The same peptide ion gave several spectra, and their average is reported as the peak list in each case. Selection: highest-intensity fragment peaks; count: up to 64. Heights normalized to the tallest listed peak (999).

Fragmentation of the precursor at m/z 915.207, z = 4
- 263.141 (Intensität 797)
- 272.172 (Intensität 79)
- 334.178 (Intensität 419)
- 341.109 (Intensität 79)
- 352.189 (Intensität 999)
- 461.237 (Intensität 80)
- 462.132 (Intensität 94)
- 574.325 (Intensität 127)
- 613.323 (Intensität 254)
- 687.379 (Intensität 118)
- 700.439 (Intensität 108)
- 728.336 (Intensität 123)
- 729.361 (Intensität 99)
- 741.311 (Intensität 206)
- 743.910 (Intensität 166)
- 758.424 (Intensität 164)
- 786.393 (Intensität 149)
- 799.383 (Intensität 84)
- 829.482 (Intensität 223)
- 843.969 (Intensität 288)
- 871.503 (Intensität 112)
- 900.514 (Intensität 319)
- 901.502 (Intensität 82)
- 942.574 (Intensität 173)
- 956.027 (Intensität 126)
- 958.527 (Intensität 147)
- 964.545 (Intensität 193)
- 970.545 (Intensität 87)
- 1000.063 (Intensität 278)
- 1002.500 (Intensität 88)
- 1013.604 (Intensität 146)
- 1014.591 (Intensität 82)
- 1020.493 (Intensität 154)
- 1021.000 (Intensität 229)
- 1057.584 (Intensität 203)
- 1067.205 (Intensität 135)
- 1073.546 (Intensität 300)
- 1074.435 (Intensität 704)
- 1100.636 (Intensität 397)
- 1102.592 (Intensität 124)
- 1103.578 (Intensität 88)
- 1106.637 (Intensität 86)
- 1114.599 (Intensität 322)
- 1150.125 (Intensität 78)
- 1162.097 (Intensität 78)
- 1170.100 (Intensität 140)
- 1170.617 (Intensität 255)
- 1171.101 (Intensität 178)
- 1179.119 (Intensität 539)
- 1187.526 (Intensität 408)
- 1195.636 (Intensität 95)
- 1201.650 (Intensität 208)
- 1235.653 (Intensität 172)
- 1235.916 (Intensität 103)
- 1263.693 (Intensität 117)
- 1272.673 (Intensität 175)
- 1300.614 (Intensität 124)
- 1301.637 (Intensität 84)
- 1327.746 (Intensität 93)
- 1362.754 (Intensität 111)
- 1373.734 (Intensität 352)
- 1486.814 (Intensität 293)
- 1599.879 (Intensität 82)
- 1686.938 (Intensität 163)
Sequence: VN(deam)GELVDAC(cam)DLIEN(deam)DAQLSIITAKDEEGLEIIR, probability 99%
PTMs: deamidation on N2, carbamidomethylation on C9 and deamidation on N14 | Formula: C155H257N39O60S | Monoisotopic mass: 3656.7979 Da | Protein's organism: Escherichia coli | Stretches of unproven order: V1-V6, D7-A8, C9-D10, E13-N14, G28-R33
Ion assignments:
462.13: DAC(cam)D internal
613.32: b6
687.38: y12++
700.44: y6
743.91: y13++
799.38: b8
829.48: y7
843.97: y15++
900.51: y16++
956.03: y17-NH3++
958.53: y8
964.55: y17++
1000.06: y18++
1057.58: y19++
1073.55: y9
1074.44: b10
1170.62: y21-H2O++
1171.10: y21-NH3++
1187.53: b11
1201.65: y10
1272.67: y11
1300.61: b12
1301.64: b12 13C
1373.73: y12
1486.81: y13
1599.88: y14
1686.94: y15

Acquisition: Sampled organism(s): Escherichia coli. Fragmentation was done with HCD.